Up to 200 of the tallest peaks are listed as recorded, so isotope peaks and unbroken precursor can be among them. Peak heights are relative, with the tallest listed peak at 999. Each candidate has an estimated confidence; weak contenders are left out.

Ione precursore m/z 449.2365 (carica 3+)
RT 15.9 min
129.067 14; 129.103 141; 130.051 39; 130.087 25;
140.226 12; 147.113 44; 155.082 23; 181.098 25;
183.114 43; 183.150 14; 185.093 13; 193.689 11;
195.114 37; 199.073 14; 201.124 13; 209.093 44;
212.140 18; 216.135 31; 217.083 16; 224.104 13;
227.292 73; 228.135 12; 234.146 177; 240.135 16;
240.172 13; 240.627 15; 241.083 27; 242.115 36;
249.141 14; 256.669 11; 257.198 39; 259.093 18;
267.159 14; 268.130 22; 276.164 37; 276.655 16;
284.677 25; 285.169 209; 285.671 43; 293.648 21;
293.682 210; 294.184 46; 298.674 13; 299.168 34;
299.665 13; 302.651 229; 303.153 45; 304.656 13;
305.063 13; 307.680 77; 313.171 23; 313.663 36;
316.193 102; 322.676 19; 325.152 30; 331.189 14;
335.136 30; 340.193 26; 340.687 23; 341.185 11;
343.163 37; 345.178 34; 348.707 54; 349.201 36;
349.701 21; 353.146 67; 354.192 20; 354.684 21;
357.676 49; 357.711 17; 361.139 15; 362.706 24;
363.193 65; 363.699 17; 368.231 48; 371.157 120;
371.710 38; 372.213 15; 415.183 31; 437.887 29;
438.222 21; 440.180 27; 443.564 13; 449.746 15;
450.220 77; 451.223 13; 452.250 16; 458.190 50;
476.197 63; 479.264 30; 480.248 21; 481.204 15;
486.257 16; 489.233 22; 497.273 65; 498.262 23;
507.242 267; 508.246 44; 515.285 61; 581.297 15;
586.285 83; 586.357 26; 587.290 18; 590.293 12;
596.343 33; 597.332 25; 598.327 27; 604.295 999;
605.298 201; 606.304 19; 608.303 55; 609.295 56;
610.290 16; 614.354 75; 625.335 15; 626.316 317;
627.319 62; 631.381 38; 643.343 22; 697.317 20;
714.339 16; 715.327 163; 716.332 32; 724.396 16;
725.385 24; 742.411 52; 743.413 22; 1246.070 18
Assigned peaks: y1 (147.113), y2 (234.146), y3 (363.193), y5 (507.242), y6 (604.295), y6²⁺ (302.651), b2 (257.198), b2²⁺ (129.103), b4 (515.285), b5 (614.354), b5²⁺ (307.680), b6 (742.411), b6²⁺ (371.710), y1-NH3 (130.087), y2-H2O (216.135), y3-H2O (345.178), y5-H2O (489.233), y6-H2O (586.285), y6-H2O²⁺ (293.648), y7-H2O (714.339), y7-NH3 (715.327), y7-H2O²⁺ (357.676), b2-NH3 (240.172), b3-H2O (368.231), b4-H2O (497.273), b4-NH3 (498.262), b4-H2O²⁺ (249.141), b5-H2O (596.343), b5-NH3 (597.332), b5-H2O²⁺ (298.674), b5-NH3²⁺ (299.168), b6-H2O (724.396), b6-NH3 (725.385), b6-H2O²⁺ (362.706), a5 (586.357), prec-NH3³⁺ (443.564), internal PG (155.082), internal SE-H2O (199.073), internal SE (217.083), internal PGS-H2O (224.104), internal VQ (228.135), internal EE-H2O (241.083), internal PGS (242.115), internal EE (259.093), internal GSES (361.139), internal PGSE (371.157), internal PGSES (458.190), internal KEEV (486.257), y6²⁺+i (303.153), b6²⁺+i (372.213), y5+i (508.246), y6-H2O+i (587.290), y6+i (605.298), y6+2i (606.304), y7-NH3+i (716.332), b6+i (743.413)
Candidate: KKEEVQPGSESK
Match probability: 99%
Modifications: none | Chemical formula: C56H96N16O22 | Mass error: -0.6 ppm | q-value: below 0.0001 | Neutral mass: 1344.688 Da

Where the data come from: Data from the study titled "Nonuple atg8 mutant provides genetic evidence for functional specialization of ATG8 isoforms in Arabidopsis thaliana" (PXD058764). In terms of species, the sample is from Arabidopsis thaliana. Experimental condition: strain: Col-0; material: seedlings, 7-day-old; extract: streptavidin pull-down of biotinylated proteins, on-bead trypsin digest. Enzyme used for proteolysis: trypsin. Recorded with HCD fragmentation (instrument: Orbitrap Exploris 480).